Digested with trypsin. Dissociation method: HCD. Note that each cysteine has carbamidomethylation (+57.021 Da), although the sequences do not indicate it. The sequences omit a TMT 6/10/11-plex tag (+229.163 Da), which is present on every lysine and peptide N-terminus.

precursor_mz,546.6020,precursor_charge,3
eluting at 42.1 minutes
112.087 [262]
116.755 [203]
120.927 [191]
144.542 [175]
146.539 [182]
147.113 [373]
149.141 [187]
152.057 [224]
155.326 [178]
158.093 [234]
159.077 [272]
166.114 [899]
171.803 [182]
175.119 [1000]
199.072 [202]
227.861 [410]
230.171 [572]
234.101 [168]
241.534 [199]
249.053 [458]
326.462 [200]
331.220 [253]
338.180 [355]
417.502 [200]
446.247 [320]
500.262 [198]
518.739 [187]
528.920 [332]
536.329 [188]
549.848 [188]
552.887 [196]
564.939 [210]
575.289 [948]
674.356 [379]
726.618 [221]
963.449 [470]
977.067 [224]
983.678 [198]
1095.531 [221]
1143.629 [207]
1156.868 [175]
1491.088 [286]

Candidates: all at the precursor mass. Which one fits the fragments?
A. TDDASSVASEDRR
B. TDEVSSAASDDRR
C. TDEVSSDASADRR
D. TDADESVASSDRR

Choice C, TDEVSSDASADRR.

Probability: 99%
Explained peaks: 175.119 (y1), 166.114 (y2^2), 338.180 (y6^2), 331.220 (b1), 446.247 (b2), 575.289 (b3), 674.356 (b4), 963.449 (b7), 158.093 (y1-NH3), 500.262 (y4-NH3), 112.087 (R-NH3 immonium), 230.171 (cleaved tag)